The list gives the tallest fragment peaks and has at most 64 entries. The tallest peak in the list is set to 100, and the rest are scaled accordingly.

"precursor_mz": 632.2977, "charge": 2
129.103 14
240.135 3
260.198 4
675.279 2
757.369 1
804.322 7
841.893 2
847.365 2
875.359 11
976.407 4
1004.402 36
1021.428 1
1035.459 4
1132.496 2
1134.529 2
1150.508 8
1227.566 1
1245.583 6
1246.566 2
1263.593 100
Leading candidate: REMEEEAEKL (very strong, 99%)
Mods: none
Chemical formula: C51H86N14O21S
Calculated mass: 1262.5813 Da
Share of listed intensity explained: 79%
Cleavages seen: 5 of 9
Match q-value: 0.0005
Protein: Polyadenylate-binding protein 2 (PABPN1, Q86U42)
Location: 127-136
Protein's organism: Homo sapiens
Order not fixed by the main ion series: R1-E5
Fragment annotation: precursor+ at 1263.59 | b8+ at 1004.40 | b7+ at 875.36 | b6+ at 804.32 | y2+ at 260.20 | a8+ at 976.41 | b9+ at 1132.50 | b5+ at 675.28 | a7+ at 847.37

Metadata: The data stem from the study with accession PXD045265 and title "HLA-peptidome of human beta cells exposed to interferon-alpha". The sample analysed here came from Homo sapiens. Recorded for this sample: strain: ECN90 beta-cell line; material: pancreatic beta cells; treatment: interferon-alpha; fraction: odd HPLC fractions pool. Proteolytic digestion was not part of the sample preparation. Analysis was carried out on Q Exactive HF.